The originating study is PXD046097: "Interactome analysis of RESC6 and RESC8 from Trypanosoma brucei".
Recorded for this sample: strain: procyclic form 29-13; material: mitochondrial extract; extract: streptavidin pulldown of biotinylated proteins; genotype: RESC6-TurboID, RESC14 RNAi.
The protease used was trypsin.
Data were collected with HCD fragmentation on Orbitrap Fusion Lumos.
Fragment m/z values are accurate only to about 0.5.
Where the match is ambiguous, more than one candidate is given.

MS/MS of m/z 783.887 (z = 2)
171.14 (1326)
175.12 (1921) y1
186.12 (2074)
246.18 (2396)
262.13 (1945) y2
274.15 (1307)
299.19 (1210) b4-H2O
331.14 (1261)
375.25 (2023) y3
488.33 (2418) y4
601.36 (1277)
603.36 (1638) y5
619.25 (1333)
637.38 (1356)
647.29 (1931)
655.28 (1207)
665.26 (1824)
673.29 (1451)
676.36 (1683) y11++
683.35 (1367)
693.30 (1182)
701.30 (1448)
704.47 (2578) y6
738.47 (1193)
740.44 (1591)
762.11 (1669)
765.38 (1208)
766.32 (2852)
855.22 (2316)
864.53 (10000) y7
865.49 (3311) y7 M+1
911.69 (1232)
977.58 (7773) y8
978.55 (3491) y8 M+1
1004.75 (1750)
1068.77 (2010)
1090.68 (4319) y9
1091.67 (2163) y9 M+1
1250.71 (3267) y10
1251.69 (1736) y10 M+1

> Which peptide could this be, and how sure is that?
GASTC[Carbamidomethyl]LIC[Carbamidomethyl]TDILSR
Match confidence: 0.99

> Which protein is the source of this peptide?
ATP-dependent RNA helicase (Tb10.6k15.3650, Q38AQ5), residues 411 to 424.

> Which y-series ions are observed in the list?
y1, y2, y3, y4, y5, y6, y7, y8, y9, y10 and y11.

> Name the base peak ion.
The identity of the m/z 864.53 peak is y7: the last 7 residues (CTDILSR), charge 1+.

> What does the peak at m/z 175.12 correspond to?
The peak at m/z 175.12 is the ion y1, which here means the last residue (R), charge 1+.